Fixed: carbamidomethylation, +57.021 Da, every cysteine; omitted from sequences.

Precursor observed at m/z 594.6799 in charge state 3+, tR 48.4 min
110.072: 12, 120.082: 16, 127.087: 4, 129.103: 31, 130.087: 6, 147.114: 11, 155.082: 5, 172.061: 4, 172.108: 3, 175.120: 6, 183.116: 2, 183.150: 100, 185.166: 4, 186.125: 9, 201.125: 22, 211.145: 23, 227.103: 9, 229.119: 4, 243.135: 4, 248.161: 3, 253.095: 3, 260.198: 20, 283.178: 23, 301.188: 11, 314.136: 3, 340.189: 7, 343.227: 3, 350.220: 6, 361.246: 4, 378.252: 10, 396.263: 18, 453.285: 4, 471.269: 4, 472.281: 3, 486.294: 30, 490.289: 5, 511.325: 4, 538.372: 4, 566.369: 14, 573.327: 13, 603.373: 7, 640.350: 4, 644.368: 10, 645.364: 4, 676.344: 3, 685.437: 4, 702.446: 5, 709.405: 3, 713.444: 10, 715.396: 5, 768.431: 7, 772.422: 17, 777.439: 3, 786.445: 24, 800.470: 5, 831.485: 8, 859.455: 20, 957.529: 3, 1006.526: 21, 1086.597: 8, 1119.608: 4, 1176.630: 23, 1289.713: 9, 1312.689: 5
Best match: PLPGKLGLFSGAASPELK
Confidence: 99%
Next best: -
PTMs: none; Calculated mass: 1781.0087 Da; Explained intensity: 73%; Bond coverage: 14 of 17; Source protein: Zinc finger and BTB domain-containing protein 39 (ZBTB39, O15060); Location: 435-452; Order not fixed by the main ion series: P1-L2, P3-G4, P15-E16
Peaks accounted for: immonium F (120.082), int. PG-CO (127.087), y1-H2O (129.103), y1-NH3 (130.087), y1 (147.114), int. PG (155.082), a2 (183.150), int. GK (186.125), b2 (211.145), int. PE (227.103), int. EL (243.135), y2 (260.198), int. PGK (283.178), int. SPE (314.136), int. PEL (340.189), int. LPGK (396.263), b9-H2O++ (453.285), y4 (486.294), int. PGKLGL (566.369), y5 (573.327), y6 (644.368), y13++ (645.364), y14++ (709.405), y7 (715.396), y8 (772.422), y16-H2O++ (777.439), y16++ (786.445), y9 (859.455), y10 (1006.526), y11 (1119.608), y12 (1176.630), y13 (1289.713)

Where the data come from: Sample origin: Homo sapiens. Fragmentation technique: HCD.